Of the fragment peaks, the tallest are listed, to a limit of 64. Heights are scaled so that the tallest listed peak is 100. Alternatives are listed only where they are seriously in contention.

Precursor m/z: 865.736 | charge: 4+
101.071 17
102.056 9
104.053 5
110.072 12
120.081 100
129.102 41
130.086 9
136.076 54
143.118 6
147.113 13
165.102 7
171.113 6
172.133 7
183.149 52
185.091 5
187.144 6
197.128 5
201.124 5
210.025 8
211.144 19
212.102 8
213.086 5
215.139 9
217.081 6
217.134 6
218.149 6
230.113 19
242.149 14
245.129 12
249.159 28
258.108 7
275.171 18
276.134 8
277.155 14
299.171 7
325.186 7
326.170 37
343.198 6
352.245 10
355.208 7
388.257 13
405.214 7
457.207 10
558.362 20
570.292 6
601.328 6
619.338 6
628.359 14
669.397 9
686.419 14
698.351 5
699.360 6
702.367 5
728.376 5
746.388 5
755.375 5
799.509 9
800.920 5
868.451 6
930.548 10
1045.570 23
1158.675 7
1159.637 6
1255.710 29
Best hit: YLQTLTTIAAEKNSTIVFPLPIDMLQGIIGAK
Probability correct: 90%
Next best: none
Chemical formula: C159H263N37O46S
Intensity explained: 84%
Source protein: Stomatin (STOM, P27105)
Location: 252-283
Precursor neutral mass: 3458.915 Da
Order taken from the database: Y1-L2, T4-L5, T6-L20, G27-I28
Labelled peaks:
101.071 17 immonium Q
102.056 9 immonium E
104.053 5 immonium M
110.072 12 ?
120.081 100 immonium F
129.102 41 y1-H2O
130.086 9 y1-NH3
136.076 54 immonium Y
143.118 6 internal-GI-CO
147.113 13 y1
165.102 7 ?
171.113 6 internal-GI
172.133 7 ?
183.149 52 internal-PL-CO
185.091 5 ?
187.144 6 internal-TL-CO
197.128 5 internal-TL-H2O
201.124 5 y2-NH3
210.025 8 ?
211.144 19 internal-PL
212.102 8 internal-QT-H2O
213.086 5 ?
215.139 9 internal-TL
217.081 6 ?
217.134 6 internal-FP-CO
218.149 6 y2
230.113 19 internal-QT
242.149 14 internal-LQ
245.129 12 internal-FP
249.159 28 a2
258.108 7 ?
275.171 18 y3
276.134 8 ?
277.155 14 b2
299.171 7 internal-LQG
325.186 7 internal-LQT-H2O
326.170 37 internal-PID
343.198 6 internal-LQT
352.245 10 ?
355.208 7 ?
388.257 13 y4
405.214 7 b3
457.207 10 ?
558.362 20 y6
570.292 6 ?
601.328 6 b5-H2O
619.338 6 b5
628.359 14 y12++
669.397 9 y7-NH3
686.419 14 y7
698.351 5 internal-PIDMLQ
699.360 6 ?
702.367 5 ?
728.376 5 ?
746.388 5 ?
755.375 5 ?
799.509 9 y8
800.920 5 ?
868.451 6 ?
930.548 10 y9
1045.570 23 y10
1158.675 7 y11
1159.637 6 ?
1255.710 29 y12

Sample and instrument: The material is from Homo sapiens. Sample details: material: peripheral blood mononuclear cells; treatment: untreated control; extract: nuclear proteins; method: Q Exactive LC-MS/MS. Proteolysis: trypsin. Method used for fragmentation: HCD.